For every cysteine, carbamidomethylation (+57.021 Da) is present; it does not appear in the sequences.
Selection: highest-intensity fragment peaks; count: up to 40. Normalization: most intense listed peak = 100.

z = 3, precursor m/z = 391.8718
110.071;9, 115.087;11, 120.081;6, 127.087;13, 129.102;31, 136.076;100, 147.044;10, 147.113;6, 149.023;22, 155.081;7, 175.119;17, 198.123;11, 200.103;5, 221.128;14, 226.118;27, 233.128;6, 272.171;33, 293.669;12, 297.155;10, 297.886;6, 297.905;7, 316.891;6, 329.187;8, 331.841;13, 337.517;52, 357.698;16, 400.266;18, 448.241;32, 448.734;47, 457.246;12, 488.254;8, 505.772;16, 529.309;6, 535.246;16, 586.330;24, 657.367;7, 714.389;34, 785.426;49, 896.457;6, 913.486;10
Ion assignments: 136.076 immonium Y, 175.119 y1, 198.123 int(PQ-CO), 200.103 int(QA), 226.118 int(PQ), 233.128 a2, 272.171 y2, 293.669 y5++, 297.155 int(PQA), 329.187 y6++, 337.517 y10+++, 357.698 y7++, 400.266 y3, 448.241 y9-H2O++, 448.734 y9-NH3++, 457.246 y9++, 505.772 y10++, 529.309 y4, 586.330 y5, 657.367 y6, 714.389 y7, 785.426 y8, 896.457 y9-NH3, 913.486 y9
Sequences that fit:
#1 YPQAGAGEKPR [99%]
Modifications: none
Theoretical neutral mass: 1172.5938 Da
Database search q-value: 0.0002
Order taken from the database: none

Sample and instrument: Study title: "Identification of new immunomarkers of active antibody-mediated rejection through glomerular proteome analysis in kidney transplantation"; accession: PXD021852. Sample origin: Homo sapiens. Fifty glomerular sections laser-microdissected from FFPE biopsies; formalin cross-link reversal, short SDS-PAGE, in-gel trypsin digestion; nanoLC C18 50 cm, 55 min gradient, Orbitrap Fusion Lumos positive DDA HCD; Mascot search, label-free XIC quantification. The sample: material: laser-microdissected glomeruli from FFPE kidney allograft biopsy. The peptides come from proteins digested with trypsin. Analysis was carried out on Orbitrap Fusion Lumos.